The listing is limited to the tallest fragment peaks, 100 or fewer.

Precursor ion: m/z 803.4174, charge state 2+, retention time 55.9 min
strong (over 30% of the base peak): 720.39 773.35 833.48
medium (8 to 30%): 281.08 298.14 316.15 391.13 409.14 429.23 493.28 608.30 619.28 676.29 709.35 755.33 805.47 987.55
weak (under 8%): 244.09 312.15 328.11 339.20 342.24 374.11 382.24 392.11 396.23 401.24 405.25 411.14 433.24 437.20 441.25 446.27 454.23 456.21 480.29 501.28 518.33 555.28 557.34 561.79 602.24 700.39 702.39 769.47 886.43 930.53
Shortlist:
1) DTVIKYLPGPLQDM[Oxidation] (tentative, 50%)
2) DTVLKYLPGPLQDM[Oxidation] (tentative, 50%)
Assigned peaks under the best match: {"281.08": "y2", "298.14": "b3-H2O", "316.15": "b3", "391.13": "y3-H2O", "392.11": "y3-NH3", "401.24": "a4", "405.25": "IKY internal", "409.14": "y3", "429.23": "b4", "454.23": "PLQD internal", "555.28": "y5-CH4SO", "557.34": "b5", "602.24": "y5-NH3", "608.30": "PGPLQD internal", "619.28": "y5", "676.29": "y6", "702.39": "b6-H2O", "709.35": "y7-CH4SO", "720.39": "b6", "755.33": "y7-H2O", "773.35": "y7", "833.48": "b7", "886.43": "y8", "930.53": "b8", "987.55": "b9"}

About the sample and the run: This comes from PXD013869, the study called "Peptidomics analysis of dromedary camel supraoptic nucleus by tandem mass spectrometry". The analysed material came from Camelus dromedarius. Seasonal peptidomics of the dromedary camel supraoptic nucleus, part of a study linking hypothalamo-neurohypophyseal system adaptation to summer dehydration. Tissue extracts from summer (n=3) and winter (n=4) animals were pooled by season, fractionated by HPLC, and peptide-containing fractions were characterized by LC-MS/MS for qualitative comparison. Sample details: run type: fraction series; material: supraoptic nucleus; setting: summer; extract: aqueous 2,5-dihydroxybenzoic acid extract, C18 HPLC fraction. Digestion protocol: none (no protease). Spectra were acquired on impact HD.